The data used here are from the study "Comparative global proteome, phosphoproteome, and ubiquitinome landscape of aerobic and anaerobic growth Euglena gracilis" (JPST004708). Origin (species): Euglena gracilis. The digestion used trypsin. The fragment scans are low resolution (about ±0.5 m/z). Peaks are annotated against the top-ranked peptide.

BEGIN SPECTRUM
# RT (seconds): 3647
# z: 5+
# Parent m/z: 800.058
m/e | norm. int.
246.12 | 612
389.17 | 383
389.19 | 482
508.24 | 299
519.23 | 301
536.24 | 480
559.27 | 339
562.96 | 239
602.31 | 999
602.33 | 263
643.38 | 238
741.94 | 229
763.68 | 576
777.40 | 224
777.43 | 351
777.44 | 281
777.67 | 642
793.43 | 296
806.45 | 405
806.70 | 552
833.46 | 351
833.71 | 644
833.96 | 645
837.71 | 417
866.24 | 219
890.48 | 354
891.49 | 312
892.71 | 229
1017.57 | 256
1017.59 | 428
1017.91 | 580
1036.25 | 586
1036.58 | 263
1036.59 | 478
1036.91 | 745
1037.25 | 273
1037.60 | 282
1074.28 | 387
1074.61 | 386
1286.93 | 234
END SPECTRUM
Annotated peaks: 246.12: y2 | 602.31: y6 | 1074.28: y21++ | 1036.25: y30+++ | 389.19: b4 | 536.24: b5 | 777.43: b7 | 890.48: b8 | 1017.59: b19++ | 508.24: a5
First choice: STSLFLQIGPGDFLVHHAIALGLHTTTLILVKGALDAR [tentative]
Precursor neutral mass: 3995.254 Da